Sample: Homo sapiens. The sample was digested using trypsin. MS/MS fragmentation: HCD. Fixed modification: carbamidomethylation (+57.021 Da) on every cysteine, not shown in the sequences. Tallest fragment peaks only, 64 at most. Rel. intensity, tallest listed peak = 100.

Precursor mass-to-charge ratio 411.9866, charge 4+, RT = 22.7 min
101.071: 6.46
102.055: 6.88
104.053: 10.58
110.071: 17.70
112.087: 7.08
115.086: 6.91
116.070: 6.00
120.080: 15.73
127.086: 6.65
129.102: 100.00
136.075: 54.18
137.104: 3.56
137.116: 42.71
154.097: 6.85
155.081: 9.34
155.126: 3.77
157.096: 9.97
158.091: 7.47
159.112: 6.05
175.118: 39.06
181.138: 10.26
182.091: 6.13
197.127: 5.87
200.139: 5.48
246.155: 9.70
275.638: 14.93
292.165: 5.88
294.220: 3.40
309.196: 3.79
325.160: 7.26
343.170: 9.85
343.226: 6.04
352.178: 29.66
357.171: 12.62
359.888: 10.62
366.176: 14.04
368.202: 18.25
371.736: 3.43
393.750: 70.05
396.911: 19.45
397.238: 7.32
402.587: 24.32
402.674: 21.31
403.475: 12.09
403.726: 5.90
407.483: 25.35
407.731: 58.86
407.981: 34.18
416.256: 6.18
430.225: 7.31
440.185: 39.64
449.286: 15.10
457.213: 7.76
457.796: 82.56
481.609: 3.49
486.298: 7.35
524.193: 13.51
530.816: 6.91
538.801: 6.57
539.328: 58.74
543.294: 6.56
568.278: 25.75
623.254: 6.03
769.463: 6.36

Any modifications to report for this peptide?
Yes, it is modified: cyclisation to pyroglutamate on the N-terminus.

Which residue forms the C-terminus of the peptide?
R, that is, arginine.

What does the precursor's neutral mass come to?
1643.917 Da. Working: subtract the proton mass 1.00728 from the m/z, then multiply by 4.

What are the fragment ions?
175.118: y1, 416.256: y3, 343.226: y5(2+), 393.750: y6(2+), 457.796: y7(2+), 539.328: y8(2+), 359.888: y8(3+), 402.587: y9(3+), 325.160: b3, 440.185: b4, 568.278: b5, 366.176: b6(2+), 430.225: b7(2+), 158.091: y1-17, 769.463: y6-17, 449.286: y7-17(2+), 530.816: y8-17(2+), 275.638: b5-18(2+), 357.171: b6-18(2+), 407.483: prec-18(4+), 407.731: prec-17(4+), 292.165: int KY, 101.071: Imm-Q, 112.087: Imm-R-17, 136.075: Imm-Y, 407.981: prec-17(4+) iso1

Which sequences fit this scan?
[-17.0265]-QGRDKYKTLRQIR
Est. probability: 99%
Alternatives: nothing close

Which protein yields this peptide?
Ezrin (EZR, P15311), residues 560 to 572.

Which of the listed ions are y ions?
y1, y3, y5, y6, y7, y8 and y9.